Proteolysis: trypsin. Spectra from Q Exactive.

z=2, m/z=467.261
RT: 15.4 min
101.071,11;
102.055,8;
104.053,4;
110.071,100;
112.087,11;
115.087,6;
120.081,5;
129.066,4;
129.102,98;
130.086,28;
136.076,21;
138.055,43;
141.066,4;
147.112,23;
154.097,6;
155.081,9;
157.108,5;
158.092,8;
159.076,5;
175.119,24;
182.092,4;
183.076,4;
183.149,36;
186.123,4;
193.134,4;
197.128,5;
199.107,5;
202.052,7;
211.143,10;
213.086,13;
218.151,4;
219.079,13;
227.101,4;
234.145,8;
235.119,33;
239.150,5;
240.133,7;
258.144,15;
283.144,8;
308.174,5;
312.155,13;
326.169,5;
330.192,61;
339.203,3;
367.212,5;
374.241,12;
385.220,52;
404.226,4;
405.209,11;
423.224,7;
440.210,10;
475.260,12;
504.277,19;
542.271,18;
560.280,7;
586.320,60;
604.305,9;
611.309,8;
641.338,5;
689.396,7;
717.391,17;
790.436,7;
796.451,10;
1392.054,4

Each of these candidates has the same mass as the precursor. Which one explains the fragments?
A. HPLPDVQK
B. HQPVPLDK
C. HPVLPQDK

A. b and y ions with a match: 6 for A, 2 for B and 3 for C.

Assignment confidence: high, 98%
Explained peaks: [(147.11, "y1"), (374.24, "y3"), (586.32, "y5"), (796.45, "y7"), (235.12, "b2"), (560.28, "b5"), (129.10, "y1-H2O"), (130.09, "y1-NH3"), (258.14, "y2-NH3"), (330.19, "b3-H2O"), (542.27, "b5-H2O"), (641.34, "b6-H2O"), (312.16, "PDV internal"), (326.17, "LPD internal"), (423.22, "PLPD internal"), (101.07, "immonium Q"), (110.07, "immonium H")]
Probably mixed in: RIDPETGKVTER, charge 3, m/z 467.59; its peaks: y1 175.12, b3 385.22, y3 405.21, y4 504.28, y6 689.40, y7 790.44